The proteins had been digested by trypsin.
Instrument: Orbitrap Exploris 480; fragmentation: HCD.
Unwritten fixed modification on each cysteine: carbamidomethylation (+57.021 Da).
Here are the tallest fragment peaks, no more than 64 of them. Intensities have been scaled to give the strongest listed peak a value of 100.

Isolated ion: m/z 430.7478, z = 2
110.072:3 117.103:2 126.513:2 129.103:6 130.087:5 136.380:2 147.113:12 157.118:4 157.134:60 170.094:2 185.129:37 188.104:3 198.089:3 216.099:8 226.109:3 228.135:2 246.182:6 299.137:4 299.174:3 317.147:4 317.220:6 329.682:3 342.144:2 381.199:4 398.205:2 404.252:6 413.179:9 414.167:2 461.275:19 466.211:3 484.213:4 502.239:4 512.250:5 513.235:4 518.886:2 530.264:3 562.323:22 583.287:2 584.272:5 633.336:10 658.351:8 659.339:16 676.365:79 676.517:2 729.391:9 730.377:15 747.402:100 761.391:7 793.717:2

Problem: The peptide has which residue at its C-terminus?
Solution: It is lysine (K).

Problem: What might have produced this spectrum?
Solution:
1. LANNTTVK (confidence 98%)

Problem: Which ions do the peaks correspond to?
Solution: 129.103 = y1-H2O, 130.087 = y1-NH3, 147.113 = y1, 157.134 = a2, 185.129 = b2, 188.104 = NT-CO internal, 198.089 = NT-H2O internal, 216.099 = NT internal, 246.182 = y2, 299.137 = NTT-H2O internal, 299.174 = b3, 317.147 = NTT internal, 329.682 = y6-H2O(2+), 562.323 = y5, 658.351 = y6-H2O, 659.339 = y6-NH3, 676.365 = y6, 729.391 = y7-H2O, 730.377 = y7-NH3, 747.402 = y7